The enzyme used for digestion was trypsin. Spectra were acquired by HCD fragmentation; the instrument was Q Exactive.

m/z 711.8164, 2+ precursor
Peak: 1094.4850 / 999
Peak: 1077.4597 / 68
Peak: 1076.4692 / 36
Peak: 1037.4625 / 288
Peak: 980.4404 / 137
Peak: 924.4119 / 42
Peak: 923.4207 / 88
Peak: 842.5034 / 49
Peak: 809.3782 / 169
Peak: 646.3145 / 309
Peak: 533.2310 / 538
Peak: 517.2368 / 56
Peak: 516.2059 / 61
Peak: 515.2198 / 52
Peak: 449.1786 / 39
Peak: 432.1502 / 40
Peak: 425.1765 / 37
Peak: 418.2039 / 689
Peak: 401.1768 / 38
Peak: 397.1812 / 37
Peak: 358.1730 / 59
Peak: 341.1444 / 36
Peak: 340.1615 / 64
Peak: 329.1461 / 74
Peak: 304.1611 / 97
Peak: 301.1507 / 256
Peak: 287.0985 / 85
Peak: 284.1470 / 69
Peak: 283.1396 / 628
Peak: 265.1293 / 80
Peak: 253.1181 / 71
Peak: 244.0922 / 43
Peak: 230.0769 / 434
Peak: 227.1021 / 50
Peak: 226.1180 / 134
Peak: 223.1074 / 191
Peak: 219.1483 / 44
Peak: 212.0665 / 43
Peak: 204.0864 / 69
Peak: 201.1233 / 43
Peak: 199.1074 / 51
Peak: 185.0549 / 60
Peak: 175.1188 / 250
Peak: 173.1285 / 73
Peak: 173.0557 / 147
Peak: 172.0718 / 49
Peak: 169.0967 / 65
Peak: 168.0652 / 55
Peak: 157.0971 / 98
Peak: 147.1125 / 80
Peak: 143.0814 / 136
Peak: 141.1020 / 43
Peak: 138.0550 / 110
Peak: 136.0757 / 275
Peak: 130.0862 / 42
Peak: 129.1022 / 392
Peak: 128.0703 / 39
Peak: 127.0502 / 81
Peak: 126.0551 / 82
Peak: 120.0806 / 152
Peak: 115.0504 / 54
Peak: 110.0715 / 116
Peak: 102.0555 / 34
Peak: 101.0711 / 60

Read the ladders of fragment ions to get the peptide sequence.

The precursor m/z of 711.8164 at charge 2+ translates to a neutral mass of 1421.618 Da.

y ions read from the C-terminal end; the starting point is water plus a proton (19.018):
y1 175.1188: +156.1010 = R
y2 304.1611: +129.0423 = E
y3 418.2039: +114.0428 = N
y4 533.2310: +115.0271 = tentatively D
y5 646.3145: +113.0835 = L/I
y6 809.3782: +163.0637 = Y
y7 923.4207: +114.0425 = N
y8 980.4404: +57.0197 = G
y9 1037.4625: +57.0221 = G
y10 1094.4850: +57.0225 = G
What is left from the last y ion to MH+: 328.14 = an unread stretch

b-ion series, N-terminus onward, starting at 1.007 (a proton):
b2 173.0557: +172.0484 = tentatively D + G, order unknown
b3 230.0769: +57.0212 = G
b4 329.1461: +99.0692 = V

The steps fix [gap 172.0484]GVGGGNYL[gap 115.0271]NER, where a mass stands for residues that they leave open. L stands for leucine or isoleucine, which have the same mass.

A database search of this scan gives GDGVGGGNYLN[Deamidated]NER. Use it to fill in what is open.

172.0484 Da is GD, whose residues add up to 172.048.
115.0271 Da is N[Deamidated], whose residues add up to 115.027.
Total: 1421.617 Da calculated, 1421.618 Da from the precursor.

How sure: secure, 99%
Fragment ions: immonium E 102.0555, internal GG 115.0504, internal GV-28 129.1022, immonium Y 136.0757, internal GV 157.0971, internal GN 172.0718, b2 173.0557, y1 175.1188, b3-18 212.0665, b3 230.0769, internal NE 244.0922, a4 301.1507, y2 304.1611, b4 329.1461, y3-17 401.1768, y3 418.2039, b6-18 425.1765, y4-18 515.2198, y4-17 516.2059, y4 533.2310, y5 646.3145, y6 809.3782, y7 923.4207, y8 980.4404, y9 1037.4625, y10-18 1076.4692, y10-17 1077.4597, y10 1094.4850